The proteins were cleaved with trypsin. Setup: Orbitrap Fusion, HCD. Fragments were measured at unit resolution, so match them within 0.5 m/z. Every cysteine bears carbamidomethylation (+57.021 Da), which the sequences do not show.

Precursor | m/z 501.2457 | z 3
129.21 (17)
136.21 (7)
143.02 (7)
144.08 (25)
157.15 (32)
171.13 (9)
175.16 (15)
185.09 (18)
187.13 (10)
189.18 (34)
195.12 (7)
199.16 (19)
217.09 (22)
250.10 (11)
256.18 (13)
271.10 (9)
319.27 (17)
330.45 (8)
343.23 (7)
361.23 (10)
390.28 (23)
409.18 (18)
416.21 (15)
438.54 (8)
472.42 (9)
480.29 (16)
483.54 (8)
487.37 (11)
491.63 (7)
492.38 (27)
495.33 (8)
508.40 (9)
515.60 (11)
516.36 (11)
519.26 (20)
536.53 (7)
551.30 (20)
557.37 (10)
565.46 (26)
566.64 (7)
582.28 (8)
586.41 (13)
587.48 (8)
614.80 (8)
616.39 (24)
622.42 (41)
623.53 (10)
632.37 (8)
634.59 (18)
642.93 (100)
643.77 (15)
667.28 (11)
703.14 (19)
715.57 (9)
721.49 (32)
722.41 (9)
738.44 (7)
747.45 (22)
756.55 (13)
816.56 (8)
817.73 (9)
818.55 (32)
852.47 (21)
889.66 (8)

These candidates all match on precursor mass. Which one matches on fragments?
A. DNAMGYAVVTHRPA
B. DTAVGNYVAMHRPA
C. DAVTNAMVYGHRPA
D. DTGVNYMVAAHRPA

Choice D (DTGVNYMVAAHRPA). Ion types: b and y; matched: 4 for A, 7 for B, 4 for C and 14 for D.

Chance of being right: 99%
Marked peaks:
mz,ion
136.21,immonium Y
187.13,y(2)
189.18,a(2)
217.09,b(2)
343.23,y(3)
361.23,y(7)^2
480.29,y(4)
487.37,b(5)
495.33,p-H2O^3
508.40,y(9)^2
551.30,y(5)
565.46,y(10)^2
614.80,y(11)^2
622.42,y(6)
623.53,y(6)+i
721.49,y(7)
722.41,y(7)+i
852.47,y(8)